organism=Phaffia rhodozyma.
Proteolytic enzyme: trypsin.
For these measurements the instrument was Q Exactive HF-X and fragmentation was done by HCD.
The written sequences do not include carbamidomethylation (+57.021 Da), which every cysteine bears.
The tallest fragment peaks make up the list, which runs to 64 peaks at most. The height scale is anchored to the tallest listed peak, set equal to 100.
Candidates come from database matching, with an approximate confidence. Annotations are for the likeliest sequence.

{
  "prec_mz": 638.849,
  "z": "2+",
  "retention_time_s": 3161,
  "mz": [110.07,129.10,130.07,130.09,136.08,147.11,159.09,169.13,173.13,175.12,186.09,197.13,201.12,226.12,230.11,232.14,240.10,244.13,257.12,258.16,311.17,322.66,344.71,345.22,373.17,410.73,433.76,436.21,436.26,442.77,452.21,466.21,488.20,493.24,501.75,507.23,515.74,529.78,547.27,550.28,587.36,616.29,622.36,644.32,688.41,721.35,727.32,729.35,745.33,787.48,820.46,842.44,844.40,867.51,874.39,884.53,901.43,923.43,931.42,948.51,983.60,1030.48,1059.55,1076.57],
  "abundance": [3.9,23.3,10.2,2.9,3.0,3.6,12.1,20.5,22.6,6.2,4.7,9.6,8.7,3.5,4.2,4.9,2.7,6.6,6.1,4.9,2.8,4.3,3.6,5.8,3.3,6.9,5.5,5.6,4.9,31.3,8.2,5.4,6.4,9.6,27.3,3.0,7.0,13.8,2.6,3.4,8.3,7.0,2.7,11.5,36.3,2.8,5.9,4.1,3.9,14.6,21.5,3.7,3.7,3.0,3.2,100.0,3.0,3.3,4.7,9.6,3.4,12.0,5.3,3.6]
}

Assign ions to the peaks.
147.11 y(1), 436.26 y(4), 622.36 y(6), 820.46 y(8), 410.73 y(8)²⁺, 948.51 y(10), 1076.57 y(11), 201.12 b(2), 1059.55 b(11), 129.10 y(1)-H2O, 130.09 y(1)-NH3, 529.78 y(11)-H2O²⁺, 311.17 b(3)-H2O, 173.13 a(2)

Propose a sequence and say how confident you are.
TVQGAPTSVFAAK [confident]

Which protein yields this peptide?
Isocitrate dehydrogenase [NAD] subunit 2, mitochondrial (IDH, A0A0F7SJG1), residues 29 to 41.

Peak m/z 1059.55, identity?
Assignment for m/z 1059.55: b(11), i.e. the first 11 residues (TVQGAPTSVFA), charge 1+.

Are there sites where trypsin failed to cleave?
There are none.

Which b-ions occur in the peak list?
b2 and b11.